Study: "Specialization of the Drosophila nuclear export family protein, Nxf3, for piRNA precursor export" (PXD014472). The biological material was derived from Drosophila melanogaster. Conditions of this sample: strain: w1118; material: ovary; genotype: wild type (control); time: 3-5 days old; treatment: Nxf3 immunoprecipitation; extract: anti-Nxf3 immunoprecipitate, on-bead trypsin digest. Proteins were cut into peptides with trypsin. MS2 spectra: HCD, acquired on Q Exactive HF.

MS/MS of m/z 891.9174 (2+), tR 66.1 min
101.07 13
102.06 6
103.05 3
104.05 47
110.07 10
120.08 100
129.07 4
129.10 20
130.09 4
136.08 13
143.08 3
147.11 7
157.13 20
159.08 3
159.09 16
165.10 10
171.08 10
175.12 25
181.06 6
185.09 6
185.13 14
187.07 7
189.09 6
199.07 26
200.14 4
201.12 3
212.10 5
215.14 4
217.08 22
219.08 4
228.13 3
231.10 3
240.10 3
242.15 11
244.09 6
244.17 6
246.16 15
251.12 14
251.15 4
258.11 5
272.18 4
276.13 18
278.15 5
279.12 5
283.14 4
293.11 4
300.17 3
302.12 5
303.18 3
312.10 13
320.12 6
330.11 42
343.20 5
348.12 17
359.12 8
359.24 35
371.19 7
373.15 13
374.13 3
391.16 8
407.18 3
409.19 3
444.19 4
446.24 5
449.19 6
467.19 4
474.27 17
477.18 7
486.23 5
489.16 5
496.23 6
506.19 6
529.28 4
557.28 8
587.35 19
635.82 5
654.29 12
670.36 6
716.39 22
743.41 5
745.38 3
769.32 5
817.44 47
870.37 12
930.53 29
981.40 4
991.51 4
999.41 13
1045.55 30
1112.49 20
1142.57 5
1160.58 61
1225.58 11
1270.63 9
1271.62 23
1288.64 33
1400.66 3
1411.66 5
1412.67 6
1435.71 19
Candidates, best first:
1. ESMFQDDLTELDIAR 0.99
Mass error: +3.4 ppm
Cleavages seen: 13 of 14
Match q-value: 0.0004
Protein match: Tubulin gamma-2 chain (gammaTub37C, P42271)
Species: Drosophila melanogaster
Observed mass: 1781.820 Da
Annotation:
175.12,y1
246.16,y2
359.24,y3
474.27,y4
587.35,y5
716.39,y6
817.44,y7
930.53,y8
1045.55,y9
1160.58,y10
1288.64,y11
1435.71,y12
217.08,b2
348.12,b3
1142.57,y10-H2O
1270.63,y11-H2O
1271.62,y11-NH3
635.82,y11-H2O^2
199.07,b2-H2O
330.11,b3-H2O
477.18,b4-H2O
102.06,a1
189.09,a2
320.12,a3
157.13,internal-IA-CO
185.13,internal-IA
215.14,internal-LT
219.08,internal-SM
231.10,internal-TE
244.09,internal-QD
251.12,internal-MF-CO
276.13,internal-FQ
279.12,internal-MF
359.12,internal-QDD
391.16,internal-FQD
407.18,internal-MFQ
506.19,internal-FQDD
101.07,imm Q
104.05,imm M
120.08,imm F